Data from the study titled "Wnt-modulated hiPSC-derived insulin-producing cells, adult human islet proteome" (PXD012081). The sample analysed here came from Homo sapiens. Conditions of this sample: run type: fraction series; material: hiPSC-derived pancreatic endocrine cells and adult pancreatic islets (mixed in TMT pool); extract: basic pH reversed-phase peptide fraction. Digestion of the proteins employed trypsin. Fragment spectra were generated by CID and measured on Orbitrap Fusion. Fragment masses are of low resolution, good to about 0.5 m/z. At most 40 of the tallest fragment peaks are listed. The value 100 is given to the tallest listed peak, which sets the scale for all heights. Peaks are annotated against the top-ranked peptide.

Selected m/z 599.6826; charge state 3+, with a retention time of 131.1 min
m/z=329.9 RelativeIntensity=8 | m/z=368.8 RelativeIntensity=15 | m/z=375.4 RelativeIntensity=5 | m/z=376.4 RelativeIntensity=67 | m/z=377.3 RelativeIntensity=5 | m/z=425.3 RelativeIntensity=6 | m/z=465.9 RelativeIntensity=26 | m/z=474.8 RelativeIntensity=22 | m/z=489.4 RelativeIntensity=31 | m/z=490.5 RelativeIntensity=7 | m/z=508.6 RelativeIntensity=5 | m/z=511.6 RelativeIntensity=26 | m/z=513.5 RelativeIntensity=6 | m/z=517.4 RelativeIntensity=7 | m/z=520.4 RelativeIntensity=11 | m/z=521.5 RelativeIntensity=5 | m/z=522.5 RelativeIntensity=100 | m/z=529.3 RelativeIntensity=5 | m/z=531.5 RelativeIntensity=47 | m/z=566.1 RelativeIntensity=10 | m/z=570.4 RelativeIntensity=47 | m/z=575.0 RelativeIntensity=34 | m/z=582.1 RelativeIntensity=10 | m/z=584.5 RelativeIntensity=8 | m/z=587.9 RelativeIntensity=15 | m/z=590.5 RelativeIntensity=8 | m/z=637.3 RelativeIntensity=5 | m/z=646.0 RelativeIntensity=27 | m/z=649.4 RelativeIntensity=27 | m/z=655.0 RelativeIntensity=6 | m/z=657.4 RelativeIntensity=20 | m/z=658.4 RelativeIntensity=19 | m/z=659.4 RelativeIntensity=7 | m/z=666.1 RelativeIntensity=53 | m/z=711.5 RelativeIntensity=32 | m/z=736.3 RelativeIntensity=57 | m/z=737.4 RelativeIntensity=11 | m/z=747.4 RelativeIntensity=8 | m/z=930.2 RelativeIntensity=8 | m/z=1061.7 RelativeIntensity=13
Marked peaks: y4++ (368.8), y1+ (376.4), y1+ isotope (377.3), y5++ (425.3), b7-H2O++ (465.9), b7++ (474.8), y2+ (489.4), y2+ isotope (490.5), b8-H2O++ (522.5), b3+ (529.3), b8++ (531.5), b9-H2O++ (566.1), b9++ (575.0), b10-H2O++ (646.0), y3+ (649.4), b10++ (655.0), b11++ (711.5), y4+ (736.3), y4+ isotope (737.4), b5+ (747.4), b8+ (1061.7)
Top candidate: (tmt)-SLVFANSISC(cam)IK(tmt)
ID confidence: confident
Calculated monoisotopic mass: 1796.0272 Da
Precursor mass error: -0.7 ppm
Matched intensity: 67%
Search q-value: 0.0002
Protein: ATP-dependent RNA helicase DDX24 (DDX24, Q9GZR7)
Precursor neutral mass: 1796.026 Da
Stretches of unproven order: S1-V3, F4-A5, N6-S7